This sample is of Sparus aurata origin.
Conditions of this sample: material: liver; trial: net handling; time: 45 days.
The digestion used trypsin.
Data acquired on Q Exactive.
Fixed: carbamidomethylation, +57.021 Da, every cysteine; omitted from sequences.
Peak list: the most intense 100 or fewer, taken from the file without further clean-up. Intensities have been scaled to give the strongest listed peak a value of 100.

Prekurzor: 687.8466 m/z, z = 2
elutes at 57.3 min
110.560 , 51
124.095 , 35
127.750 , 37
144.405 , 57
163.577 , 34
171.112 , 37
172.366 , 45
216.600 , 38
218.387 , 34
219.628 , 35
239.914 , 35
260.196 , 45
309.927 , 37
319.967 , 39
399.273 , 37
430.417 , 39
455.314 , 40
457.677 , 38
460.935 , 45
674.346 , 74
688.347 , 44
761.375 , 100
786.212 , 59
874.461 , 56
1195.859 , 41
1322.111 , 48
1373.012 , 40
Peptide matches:
- LGENSLSPSLDSR - probable, 90%
PTMs: none
Molecular formula: C56H95N17O23
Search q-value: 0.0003
From protein: ubiquitinyl hydrolase 1 (USP9X, A0A671XWB2)
Protein's organism: Sparus aurata
Order not fixed by the main ion series: L1-G2, E3-S5, P8-R13
Assignments:
171.112	b2
674.346	y6
761.375	y7
874.461	y8